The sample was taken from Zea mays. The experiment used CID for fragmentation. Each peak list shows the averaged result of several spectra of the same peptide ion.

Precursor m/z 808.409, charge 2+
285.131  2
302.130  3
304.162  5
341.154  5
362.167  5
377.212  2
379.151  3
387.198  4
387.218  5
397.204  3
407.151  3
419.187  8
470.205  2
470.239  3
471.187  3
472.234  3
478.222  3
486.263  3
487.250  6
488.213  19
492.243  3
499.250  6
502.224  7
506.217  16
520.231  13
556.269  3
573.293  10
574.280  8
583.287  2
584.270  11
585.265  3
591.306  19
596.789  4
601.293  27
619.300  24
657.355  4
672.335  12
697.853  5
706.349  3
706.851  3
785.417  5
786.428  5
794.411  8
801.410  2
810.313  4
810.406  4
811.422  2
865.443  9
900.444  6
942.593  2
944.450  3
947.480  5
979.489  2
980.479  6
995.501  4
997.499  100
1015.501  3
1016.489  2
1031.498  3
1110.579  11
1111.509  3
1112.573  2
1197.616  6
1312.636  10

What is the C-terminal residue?
N = asparagine.

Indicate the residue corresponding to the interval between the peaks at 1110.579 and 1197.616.
The residue matching the gap of 87.037 is serine (S), residue mass 87.032.

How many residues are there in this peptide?
15 residues long.

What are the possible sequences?
GFVDSLPDLALFHAN (0.99)

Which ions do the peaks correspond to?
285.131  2 internal FH
302.130  3 internal VDS
304.162  5 b3
341.154  5 y3
362.167  5 internal FVD
377.212  2 ?
379.151  3 ?
387.198  4 ?
387.218  5 ?
397.204  3 internal PDLA
407.151  3 ?
419.187  8 b4
470.205  2 y4-H2O
470.239  3 ?
471.187  3 y4-NH3
472.234  3 ?
478.222  3 a5
486.263  3 ?
487.250  6 ?
488.213  19 y4
492.243  3 ?
499.250  6 y9(2+)
502.224  7 ?
506.217  16 b5
520.231  13 ?
556.269  3 ?
573.293  10 ?
574.280  8 ?
583.287  2 ?
584.270  11 y5-NH3
585.265  3 y5-NH3 13C
591.306  19 a6
596.789  4 ?
601.293  27 y5
619.300  24 b6
657.355  4 internal PDLALF
672.335  12 y6
697.853  5 b13-H2O(2+)
706.349  3 y13(2+)
706.851  3 b13(2+)
785.417  5 y7
786.428  5 ?
794.411  8 ?
801.410  2 ?
810.313  4 ?
810.406  4 ?
811.422  2 ?
865.443  9 ?
900.444  6 y8
942.593  2 ?
944.450  3 b9
947.480  5 ?
979.489  2 y9-H2O
980.479  6 y9-NH3
995.501  4 ?
997.499  100 y9
1015.501  3 b10
1016.489  2 b10 13C
1031.498  3 ?
1110.579  11 y10
1111.509  3 ?
1112.573  2 ?
1197.616  6 y11
1312.636  10 y12

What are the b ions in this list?
b3, b4, b5, b6, b9, b10 and b13.

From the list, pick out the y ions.
y3, y4, y5, y6, y7, y8, y9, y10, y11, y12 and y13.

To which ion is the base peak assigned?
The signal at m/z 997.499 corresponds to y9, namely the last 9 residues (PDLALFHAN), charge 1+.

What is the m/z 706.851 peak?
Peak at m/z 706.851, assigned b13(2+): the first 13 residues (GFVDSLPDLALFH), charge 2+.